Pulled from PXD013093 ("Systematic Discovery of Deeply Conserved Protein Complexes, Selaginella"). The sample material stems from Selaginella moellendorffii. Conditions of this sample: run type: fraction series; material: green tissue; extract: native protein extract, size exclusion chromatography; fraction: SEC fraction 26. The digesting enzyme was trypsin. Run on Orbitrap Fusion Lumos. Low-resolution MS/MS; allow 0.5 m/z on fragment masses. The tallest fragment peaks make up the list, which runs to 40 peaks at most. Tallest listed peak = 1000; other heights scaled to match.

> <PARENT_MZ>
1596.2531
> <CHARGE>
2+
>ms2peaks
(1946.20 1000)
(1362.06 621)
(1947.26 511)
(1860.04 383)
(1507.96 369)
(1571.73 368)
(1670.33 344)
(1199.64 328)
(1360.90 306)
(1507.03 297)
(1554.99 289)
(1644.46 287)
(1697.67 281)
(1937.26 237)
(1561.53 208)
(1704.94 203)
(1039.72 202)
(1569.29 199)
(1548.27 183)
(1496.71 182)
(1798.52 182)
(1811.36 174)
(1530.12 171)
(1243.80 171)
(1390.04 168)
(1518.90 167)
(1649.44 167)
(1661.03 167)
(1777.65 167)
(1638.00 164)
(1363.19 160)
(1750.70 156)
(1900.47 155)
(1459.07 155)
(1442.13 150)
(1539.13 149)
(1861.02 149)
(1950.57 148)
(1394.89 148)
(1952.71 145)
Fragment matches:
m/z 1039.72: y9+
m/z 1394.89: y12+
m/z 1442.13: b12+
m/z 1554.99: b13+
m/z 1638.00: y14+
m/z 1670.33: b14+
m/z 1937.26: y16+
Peptide: KIEDAVEQTIQWLDQNQLGEADEFEDK, probability 0.60
Observed mass: 3190.492 Da